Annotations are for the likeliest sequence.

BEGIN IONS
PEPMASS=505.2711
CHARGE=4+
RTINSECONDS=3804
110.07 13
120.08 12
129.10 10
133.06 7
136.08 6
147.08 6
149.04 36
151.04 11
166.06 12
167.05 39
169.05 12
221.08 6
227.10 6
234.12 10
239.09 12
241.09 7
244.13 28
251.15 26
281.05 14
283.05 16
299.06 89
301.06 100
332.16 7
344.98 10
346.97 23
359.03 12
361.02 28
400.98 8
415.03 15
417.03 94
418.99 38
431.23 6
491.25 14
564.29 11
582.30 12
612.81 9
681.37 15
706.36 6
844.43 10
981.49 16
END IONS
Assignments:
mz,ion
244.13,y2+
251.15,b2+
981.49,y8+
681.37,b6+
491.25,y8++
110.07,imm H
582.30,b5+
120.08,imm F
564.29,b5-H2O+
844.43,y7+
612.81,y11++
332.16,internal PSF
431.23,internal PSFV
227.10,y2-NH3+
147.08,y1+
Interpretation: IHPSFVLTAAHCLRDIPQ (probable)
PTMs: none
Mass error: -0.7 ppm
Share of listed intensity explained: 24%
Cleavages seen: 8 of 17
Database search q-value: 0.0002
Source protein: Myeloblastin (PRTN3, P24158)
Protein positions: 61-78
Taxon: Homo sapiens

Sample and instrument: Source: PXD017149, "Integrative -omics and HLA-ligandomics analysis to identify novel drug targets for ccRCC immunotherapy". The sample under study is from Homo sapiens. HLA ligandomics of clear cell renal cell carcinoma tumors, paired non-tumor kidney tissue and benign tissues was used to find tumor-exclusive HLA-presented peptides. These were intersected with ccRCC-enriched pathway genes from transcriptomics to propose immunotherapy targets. Sample details: material: tumor tissue; clinical group: clear cell renal cell carcinoma; extract: HLA class II peptides (Tü39 and L243 immunoprecipitation). Protease treatment was omitted before the peptides were measured. Instrument: LTQ Orbitrap, HCD.